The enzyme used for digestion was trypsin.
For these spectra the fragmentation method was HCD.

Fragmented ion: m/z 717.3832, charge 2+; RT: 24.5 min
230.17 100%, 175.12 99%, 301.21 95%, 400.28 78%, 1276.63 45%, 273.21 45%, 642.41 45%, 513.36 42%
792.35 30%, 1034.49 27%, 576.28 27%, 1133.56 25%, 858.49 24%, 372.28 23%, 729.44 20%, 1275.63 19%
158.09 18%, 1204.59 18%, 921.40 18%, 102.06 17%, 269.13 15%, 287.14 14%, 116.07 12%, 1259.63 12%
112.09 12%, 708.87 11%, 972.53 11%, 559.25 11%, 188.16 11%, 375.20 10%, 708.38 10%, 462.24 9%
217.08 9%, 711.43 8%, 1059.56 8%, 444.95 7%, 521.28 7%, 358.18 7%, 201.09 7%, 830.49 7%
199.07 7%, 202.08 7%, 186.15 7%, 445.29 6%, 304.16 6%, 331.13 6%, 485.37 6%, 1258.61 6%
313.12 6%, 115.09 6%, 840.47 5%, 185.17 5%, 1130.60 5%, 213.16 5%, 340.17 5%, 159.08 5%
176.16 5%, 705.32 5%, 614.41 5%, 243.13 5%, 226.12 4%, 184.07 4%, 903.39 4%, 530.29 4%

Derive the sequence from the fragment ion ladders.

Precursor: m/z 717.3832; charge: 2+; neutral mass: 1432.752 Da.

y ladder (C-terminus first), start = water + proton (19.018):
y1 175.12: +156.10 = R
y2 304.16: +129.04 = E
y3 375.20: +71.04 = A
y4 462.24: +87.04 = S
y5 576.28: +114.04 = N
y6 705.32: +129.04 = E
y7 792.35: +87.03 = S
y8 921.40: +129.05 = E
y9 1034.49: +113.09 = L/I
y10 1133.56: +99.07 = V
From the last y ion up to MH+: 300.20 = A with the terminal +229.16

b series (read from the N-terminus; start 1.007, a proton):
b1 301.21: +300.20 = A with the terminal +229.16
b2 400.28: +99.07 = V
b3 513.36: +113.08 = L/I
b4 642.41: +129.05 = E
b5 729.44: +87.03 = S
b6 858.49: +129.05 = E
b7 972.53: +114.04 = N
b8 1059.56: +87.03 = S
b9 1130.60: +71.04 = A
Beyond the last b ion, up to the whole peptide (MH+, less water): 285.15 = maybe E + R, or V + W; order not shown

So the match is [+229.1629]-AVIESENSAER, and its mass works out to 1432.736 Da. These steps cannot tell L from I.

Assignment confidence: 0.99
Ions assigned: immonium E (102.06) | immonium R-NH3 (112.09) | y1-NH3 (158.09) | internal SA (159.08) | y1 (175.12) | internal NS-H2O (184.07) | internal VI-CO (185.17) | internal ES-H2O (199.07) | internal AE (201.09) | internal NS (202.08) | internal VI (213.16) | internal ES (217.08) | tag ion (230.17) | internal IE (243.13) | a1 (273.21) | y2-NH3 (287.14) | b1 (301.21) | y2 (304.16) | internal SEN-H2O (313.12) | internal SEN (331.13) | y3-NH3 (358.18) | a2 (372.28) | y3 (375.20) | b2 (400.28) | y4 (462.24) | a3 (485.37) | b3 (513.36) | y5-NH3 (559.25) | y5 (576.28) | a4 (614.41) | b4 (642.41) | y6 (705.32) | parent-H2O²⁺ (708.38) | parent-NH3²⁺ (708.87) | b5-H2O (711.43) | b5 (729.44) | y7 (792.35) | a6 (830.49) | b6-H2O (840.47) | b6 (858.49) | y8-H2O (903.39) | y8 (921.40) | b7 (972.53) | y9 (1034.49) | b8 (1059.56) | b9 (1130.60) | y10 (1133.56)